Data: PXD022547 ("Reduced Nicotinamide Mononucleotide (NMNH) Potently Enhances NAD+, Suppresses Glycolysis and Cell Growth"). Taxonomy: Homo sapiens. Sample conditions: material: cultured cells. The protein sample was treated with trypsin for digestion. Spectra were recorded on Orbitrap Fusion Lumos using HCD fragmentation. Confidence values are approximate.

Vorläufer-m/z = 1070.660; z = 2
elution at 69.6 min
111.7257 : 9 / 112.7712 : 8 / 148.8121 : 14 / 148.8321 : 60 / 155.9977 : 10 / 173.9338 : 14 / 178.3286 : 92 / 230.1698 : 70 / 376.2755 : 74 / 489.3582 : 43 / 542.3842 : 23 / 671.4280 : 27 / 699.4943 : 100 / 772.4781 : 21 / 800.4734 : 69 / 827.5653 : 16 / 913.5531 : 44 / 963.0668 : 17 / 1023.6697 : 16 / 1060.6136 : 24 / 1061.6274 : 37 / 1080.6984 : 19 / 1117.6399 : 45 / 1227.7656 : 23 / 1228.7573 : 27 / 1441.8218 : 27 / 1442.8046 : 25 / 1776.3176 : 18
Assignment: IAK[+229.1629]EEIFGPVQPILK[+229.1629], 0.99
Formula: C96[13C]8H172N20[15N]2O25
Calculated monoisotopic mass: 2139.3073 Da
Taxon: Homo sapiens
Observed mass: 2139.305 Da
Order not shown by the fragments: I1-K3, P9-Q11, P12-I13
Fragment ions:
376.2755 → y1
489.3582 → y2
699.4943 → y4
1023.6697 → y7
1080.6984 → y8
1227.7656 → y9
542.3842 → b3
671.4280 → b4
800.4734 → b5
913.5531 → b6
1060.6136 → b7
1117.6399 → b8
1441.8218 → b11
772.4781 → a5
230.1698 → intact tag